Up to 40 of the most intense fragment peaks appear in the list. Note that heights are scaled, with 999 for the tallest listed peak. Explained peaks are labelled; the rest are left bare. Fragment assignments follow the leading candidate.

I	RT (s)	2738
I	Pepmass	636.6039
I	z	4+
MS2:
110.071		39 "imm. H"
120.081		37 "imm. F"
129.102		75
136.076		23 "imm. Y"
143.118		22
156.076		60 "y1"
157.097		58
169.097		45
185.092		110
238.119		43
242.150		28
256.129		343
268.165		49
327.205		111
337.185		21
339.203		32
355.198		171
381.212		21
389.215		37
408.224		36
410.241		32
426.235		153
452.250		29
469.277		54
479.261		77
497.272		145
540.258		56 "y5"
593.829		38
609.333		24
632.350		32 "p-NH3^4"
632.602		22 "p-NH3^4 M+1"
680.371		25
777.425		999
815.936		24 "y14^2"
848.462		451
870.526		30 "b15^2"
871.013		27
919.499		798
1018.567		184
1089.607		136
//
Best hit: EKLRSVVTPARVQFKTYPGVMH, low

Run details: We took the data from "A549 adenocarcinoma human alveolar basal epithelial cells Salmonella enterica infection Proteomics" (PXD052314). Species listed for the study: Escherichia coli and Homo sapiens. Sample conditions: strain: A549; material: cells. These are peptides measured without any protease digest. Recorded with HCD fragmentation (instrument: Orbitrap Exploris 480).